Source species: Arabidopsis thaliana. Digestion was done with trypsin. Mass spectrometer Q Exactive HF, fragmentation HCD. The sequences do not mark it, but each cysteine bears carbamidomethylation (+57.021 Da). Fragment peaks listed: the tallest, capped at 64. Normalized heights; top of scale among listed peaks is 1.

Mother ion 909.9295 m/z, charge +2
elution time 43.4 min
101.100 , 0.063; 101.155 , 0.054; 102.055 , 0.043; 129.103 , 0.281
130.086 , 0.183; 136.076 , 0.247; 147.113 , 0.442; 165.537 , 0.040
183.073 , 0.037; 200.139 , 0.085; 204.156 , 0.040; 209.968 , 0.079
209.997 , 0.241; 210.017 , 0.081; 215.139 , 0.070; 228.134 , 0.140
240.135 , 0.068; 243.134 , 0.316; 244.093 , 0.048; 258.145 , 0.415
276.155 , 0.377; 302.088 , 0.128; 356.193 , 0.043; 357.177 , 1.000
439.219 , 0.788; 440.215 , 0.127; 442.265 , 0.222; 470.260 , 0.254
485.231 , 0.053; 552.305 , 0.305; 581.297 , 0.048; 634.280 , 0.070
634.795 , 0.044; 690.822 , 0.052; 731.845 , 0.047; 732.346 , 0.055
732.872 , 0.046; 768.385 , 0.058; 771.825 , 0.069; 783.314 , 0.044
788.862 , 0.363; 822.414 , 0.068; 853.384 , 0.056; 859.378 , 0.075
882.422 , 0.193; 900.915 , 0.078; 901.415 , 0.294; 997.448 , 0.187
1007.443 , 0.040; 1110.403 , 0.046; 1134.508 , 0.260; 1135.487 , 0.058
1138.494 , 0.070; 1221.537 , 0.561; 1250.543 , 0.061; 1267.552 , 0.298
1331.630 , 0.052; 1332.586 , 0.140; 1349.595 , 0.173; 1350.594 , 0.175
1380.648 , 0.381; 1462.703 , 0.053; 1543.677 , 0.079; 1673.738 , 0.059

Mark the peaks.
357.18: b3, 439.22: y3, 1221.54: y10, 147.11: y1, 258.15: y2-H2O, 1380.65: b12, 276.16: y2, 788.86: y13²⁺, 243.13: b2, 552.31: y4, 1267.55: b11, 901.42: precursor-NH3²⁺, 129.10: y1-H2O, 1134.51: y9, 470.26: b4, 136.08: imm. Y, 442.27: a4, 882.42: y7, 997.45: y8, 130.09: y1-NH3, 1350.59: y11 M+1, 1349.60: y11, 228.13: int. NL, 200.14: int. NL-CO, 900.92: precursor-H2O²⁺, 215.14: a2, 634.28: b11²⁺, 822.41: b7, 768.39: y6, 853.38: y14²⁺, 732.35: y12²⁺ M+1, 690.82: b12²⁺, 244.09: int. EN, 581.30: b5-NH3, 731.85: y12²⁺, 102.06: imm. E, 356.19: int. NLQ

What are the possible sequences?
IENLQSHDNSEIYEK [confident, 99%]